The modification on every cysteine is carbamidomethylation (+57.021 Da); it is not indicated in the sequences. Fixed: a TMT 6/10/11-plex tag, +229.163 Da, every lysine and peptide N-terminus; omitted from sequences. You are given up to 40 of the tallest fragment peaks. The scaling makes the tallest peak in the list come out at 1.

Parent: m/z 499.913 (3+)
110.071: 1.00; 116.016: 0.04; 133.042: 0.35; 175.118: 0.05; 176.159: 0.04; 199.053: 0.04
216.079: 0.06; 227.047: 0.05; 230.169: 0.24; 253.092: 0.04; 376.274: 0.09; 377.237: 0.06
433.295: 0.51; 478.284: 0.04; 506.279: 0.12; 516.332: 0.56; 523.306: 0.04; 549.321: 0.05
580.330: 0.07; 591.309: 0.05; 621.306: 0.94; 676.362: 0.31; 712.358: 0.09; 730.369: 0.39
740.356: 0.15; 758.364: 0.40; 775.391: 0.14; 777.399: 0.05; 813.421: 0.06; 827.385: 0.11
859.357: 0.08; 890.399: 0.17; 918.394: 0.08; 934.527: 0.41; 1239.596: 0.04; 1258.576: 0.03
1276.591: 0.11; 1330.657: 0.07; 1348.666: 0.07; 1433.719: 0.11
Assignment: FEDHCM[Oxidation]GK, 0.99
Mods: oxidation on M6 | Elemental formula: C58[13C]8H102N14[15N]2O19S2 | Bonds covered: 7 of 7 | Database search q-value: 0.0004 | Source protein: Uncharacterized protein (NEMVEDRAFT_v1g241995, A7S0I9) | Location: 276-283 | Precursor neutral mass: 1496.717 Da | Order not fixed by the main ion series: none
Interpreted peaks:
* 110.071 = H immonium
* 621.306 = b3
* 516.332 = y3-CH4SO
* 433.295 = y2
* 758.364 = b4
* 730.369 = a4
* 133.042 = C(cam) immonium
* 676.362 = y4-CH4SO
* 230.169 = cleaved tag
* 890.399 = a5
* 740.356 = y4
* 506.279 = b2
* 376.274 = y1
* 918.394 = b5
* 580.330 = y3
* 377.237 = b1
* 813.421 = y5-CH4SO
* 478.284 = a2
* 253.092 = internal DH

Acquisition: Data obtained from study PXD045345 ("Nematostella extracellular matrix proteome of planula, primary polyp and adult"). Source organism: Nematostella vectensis. Sample conditions: material: decellularized mesoglea (extracellular matrix). Protease for the digest: trypsin. MS used: Q Exactive.